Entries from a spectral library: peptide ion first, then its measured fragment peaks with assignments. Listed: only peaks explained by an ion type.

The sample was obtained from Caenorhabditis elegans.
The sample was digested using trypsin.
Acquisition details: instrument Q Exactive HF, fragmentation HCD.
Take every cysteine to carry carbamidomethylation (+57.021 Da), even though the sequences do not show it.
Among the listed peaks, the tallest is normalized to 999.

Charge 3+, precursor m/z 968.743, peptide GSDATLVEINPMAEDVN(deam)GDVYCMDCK
229.119,87 <int(VE)>
260.087,94 <b3+>
288.084,99 <int(N(deam)GD)>
307.143,751 <y2+>
414.167,135 <b5-H2O+>
422.171,95 <y3+>
429.180,100 <int(PMAE)>
432.175,130 <b5+>
527.246,354 <b6-H2O+>
544.209,435 <int(PMAED)>
545.261,111 <b6+>
553.211,128 <y4+>
626.316,315 <b7-H2O+>
644.322,115 <b7+>
713.243,491 <y5+>
876.307,516 <y6+>
952.857,109 <y16++>
975.373,163 <y7+>
1000.479,107 <b10+>
1147.420,113 <y9+>
1262.447,999 <y10+>
1361.531,168 <y11+>
1476.544,128 <y12+>
1605.581,125 <y13+>
1676.612,129 <y14+>
Estimated confidence: 99%

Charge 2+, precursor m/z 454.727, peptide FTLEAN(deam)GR
74.060,34 <imm. T>
86.097,453 <imm. L/I>
102.055,30 <imm. E>
112.087,21 <imm. R-NH3>
120.081,999 <imm. F>
158.093,28 <y1-NH3+>
175.119,58 <y1+>
187.144,136 <int(TL-CO)>
197.129,39 <int(TL-H2O)>
215.115,24 <y2-NH3+>
215.139,144 <int(TL)>
221.129,540 <a2+>
231.113,241 <b2-H2O+>
232.140,707 <y2+>
243.134,81 <int(LE)>
249.123,248 <b2+>
329.157,22 <y3-H2O+>
330.141,24 <y3-NH3+>
330.670,25 <y6++>
344.198,75 <b3-H2O+>
347.168,130 <y3+>
401.177,22 <y4-NH3+>
418.204,362 <y4+>
529.236,49 <y5-H2O+>
547.248,400 <y5+>
660.332,534 <y6+>
761.380,174 <y7+>
Estimated confidence: 99%